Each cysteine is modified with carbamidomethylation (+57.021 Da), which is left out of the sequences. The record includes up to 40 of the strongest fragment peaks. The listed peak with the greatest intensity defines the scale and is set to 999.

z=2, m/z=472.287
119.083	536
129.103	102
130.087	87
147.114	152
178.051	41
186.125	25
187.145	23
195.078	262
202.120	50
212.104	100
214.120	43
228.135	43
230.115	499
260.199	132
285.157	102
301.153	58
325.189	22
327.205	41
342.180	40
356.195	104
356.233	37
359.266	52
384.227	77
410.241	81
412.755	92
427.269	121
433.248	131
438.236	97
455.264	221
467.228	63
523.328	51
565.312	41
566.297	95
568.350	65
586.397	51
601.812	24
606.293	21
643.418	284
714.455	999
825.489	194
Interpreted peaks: 147.114 y1 | 260.199 y2 | 359.266 y3 | 586.397 y5 | 643.418 y6 | 714.455 y7 | 230.115 b2 | 301.153 b3 | 129.103 y1-H2O | 130.087 y1-NH3 | 825.489 y8-NH3 | 212.104 b2-H2O | 202.120 a2 | 186.125 internal NV-CO | 214.120 internal NV | 228.135 internal LN | 285.157 internal GLN | 327.205 internal LNV | 356.195 internal AGLN | 384.227 internal GLNV
Likeliest peptide: TQAGLNVIK
Chance of being right: 99%
Formula: C41H74N12O13 | Bond coverage: 6 of 8 | Protein's organism: Homo sapiens | Measured neutral mass: 942.559 Da | Stretches of unproven order: T1-Q2, L5-N6

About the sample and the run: Organism of origin: Homo sapiens. Fragmentation by HCD.